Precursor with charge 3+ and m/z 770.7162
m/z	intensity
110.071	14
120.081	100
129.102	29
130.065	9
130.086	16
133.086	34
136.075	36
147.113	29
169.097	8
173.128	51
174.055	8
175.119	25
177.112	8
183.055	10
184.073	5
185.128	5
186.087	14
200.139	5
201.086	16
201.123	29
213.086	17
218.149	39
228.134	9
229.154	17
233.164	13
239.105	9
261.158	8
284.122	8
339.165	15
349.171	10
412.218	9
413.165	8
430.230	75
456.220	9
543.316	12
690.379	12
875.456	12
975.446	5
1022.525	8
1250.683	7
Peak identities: 147.113 = y1 +K, 218.149 = y2 +A, 430.230 = y4 +PD, 543.316 = y5 +L, 690.379 = y6 +F, 875.456 = y8 +GQ, 1022.525 = y9 +F, 261.158 = b2 +LF, 975.446 = b8, 129.102 = y1-H2O, 130.086 = y1-NH3, 200.139 = y2-H2O, 201.123 = y2-NH3, 412.218 = y4-H2O, 233.164 = a2, 185.128 = internal-LA, 186.087 = internal-GQ, 201.086 = internal-AE, 213.086 = internal-PD, 284.122 = internal-PDA, 120.081 = F immonium
Suggested sequence: LFENQDDLLAEFGQFLPDAK
How sure: 90%
Modifications: none; Formula: C106H156N24O34; Theoretical neutral mass: 2309.1216 Da; Error: +2.2 ppm; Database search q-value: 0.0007; Residues the ladder does not order: L1-F2, E3-L8, L9-E11, G13-Q14, P17-D18

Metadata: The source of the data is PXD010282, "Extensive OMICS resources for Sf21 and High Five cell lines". The study's record names Spodoptera frugiperda and Trichoplusia ni. The peptides come from proteins digested with trypsin. Charge deconvolution was applied to those fragments whose charge was readable.